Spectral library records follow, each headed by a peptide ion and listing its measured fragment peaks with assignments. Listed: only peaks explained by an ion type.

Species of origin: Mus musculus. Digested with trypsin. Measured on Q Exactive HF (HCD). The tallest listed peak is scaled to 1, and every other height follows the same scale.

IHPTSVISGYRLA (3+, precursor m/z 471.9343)
110.072 <0.226> "immonium H"
136.076 <0.225> "immonium Y"
185.129 <0.371> "y2-H2O"
203.139 <0.171> "y2"
251.150 <0.336> "b2"
385.210 <0.065> "int. PTSV"
518.275 <0.105> "b5-H2O"
522.306 <0.145> "y4"
536.281 <0.085> "b5"
579.325 <0.388> "y5"
617.342 <0.246> "b6-H2O"
635.356 <0.272> "b6"
666.359 <1.000> "y6"
779.449 <0.114> "y7"
Assignment confidence: near certain